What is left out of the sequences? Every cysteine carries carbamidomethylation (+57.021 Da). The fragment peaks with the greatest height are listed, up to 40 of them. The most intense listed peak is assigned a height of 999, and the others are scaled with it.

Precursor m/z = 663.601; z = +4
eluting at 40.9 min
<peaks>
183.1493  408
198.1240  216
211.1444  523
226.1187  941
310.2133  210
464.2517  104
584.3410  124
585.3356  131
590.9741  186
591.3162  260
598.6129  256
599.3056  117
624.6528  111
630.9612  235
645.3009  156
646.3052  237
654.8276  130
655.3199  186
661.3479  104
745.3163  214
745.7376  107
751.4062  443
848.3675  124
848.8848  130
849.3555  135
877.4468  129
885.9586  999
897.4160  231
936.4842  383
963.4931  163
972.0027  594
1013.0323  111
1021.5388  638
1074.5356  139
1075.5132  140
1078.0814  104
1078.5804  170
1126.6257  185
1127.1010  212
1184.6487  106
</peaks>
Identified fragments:
y9: 1184.65
y14^2+: 885.96
y14^3+: 590.97
y15^2+: 936.48
y15^3+: 624.65
y16^2+: 972.00
y17^2+: 1021.54
y18^2+: 1078.08
y19^3+: 751.41
y14-17^2+: 877.45
y16-17^2+: 963.49
y17-17^2+: 1013.03
PL-28 internal: 183.15
PQ-28 internal: 198.12
PL internal: 211.14
PQ internal: 226.12
PLV internal: 310.21
y18^2+ isotope: 1078.58
Candidate: SSPQPLVATPSQHHQQQQQQIKR
Confidence: 90%
PTMs: none
Bond coverage: 7 of 22
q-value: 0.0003
From protein: CXXC-type zinc finger protein 1 (CXXC1, Q9P0U4)
Taxon: Homo sapiens
Precursor neutral mass: 2650.375 Da
Residues the ladder does not order: S1-Q4, P10-H14, Q15-R23

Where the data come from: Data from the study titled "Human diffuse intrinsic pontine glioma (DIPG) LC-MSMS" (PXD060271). This one is from Homo sapiens. Enzyme: trypsin. Measured on Q Exactive HF (HCD).